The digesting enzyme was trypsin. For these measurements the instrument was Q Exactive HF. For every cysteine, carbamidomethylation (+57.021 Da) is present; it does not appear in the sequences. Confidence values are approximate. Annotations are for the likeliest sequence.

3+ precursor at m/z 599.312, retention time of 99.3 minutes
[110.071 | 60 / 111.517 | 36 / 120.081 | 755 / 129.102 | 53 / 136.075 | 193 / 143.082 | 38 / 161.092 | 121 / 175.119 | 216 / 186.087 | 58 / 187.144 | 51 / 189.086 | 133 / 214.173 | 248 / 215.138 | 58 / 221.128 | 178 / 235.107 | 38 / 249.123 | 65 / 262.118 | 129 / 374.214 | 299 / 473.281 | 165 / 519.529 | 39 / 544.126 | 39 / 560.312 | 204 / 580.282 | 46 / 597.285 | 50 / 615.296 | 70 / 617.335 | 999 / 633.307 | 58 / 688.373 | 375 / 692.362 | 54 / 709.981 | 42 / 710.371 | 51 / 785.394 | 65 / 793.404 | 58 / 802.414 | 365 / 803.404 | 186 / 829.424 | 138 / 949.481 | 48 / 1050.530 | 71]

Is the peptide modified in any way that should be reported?
None to report.

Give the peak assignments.
y1 +R (175.119); y3 +AQ (374.214); y4 +V (473.281); y5 +S (560.312); y6 +G (617.335); y7 +A (688.373); y8 +N (802.414); y9 +F (949.481); y10 +T (1050.530); b2 +TS (189.086); b6 (633.307); y8-17 (785.394); b6-18 (615.296); b8-18 (829.424); a2 (161.092); NA internal (186.087); LT-28 internal (187.144); LT internal (215.138); TF-28 internal (221.128); TF internal (249.123); FN internal (262.118); imm. F (120.081)

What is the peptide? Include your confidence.
TSTTELLTFNAGSVAQR (almost certain, 99%)

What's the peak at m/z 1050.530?
Peak m/z 1050.530 -> y10: the last 10 residues (TFNAGSVAQR), charge 1+.

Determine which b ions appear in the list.
b2 and b6.

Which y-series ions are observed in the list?
y1, y3, y4, y5, y6, y7, y8, y9 and y10.

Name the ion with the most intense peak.
m/z: 617.335 | Ion: y6 | Description: the last 6 residues (GSVAQR), charge 1+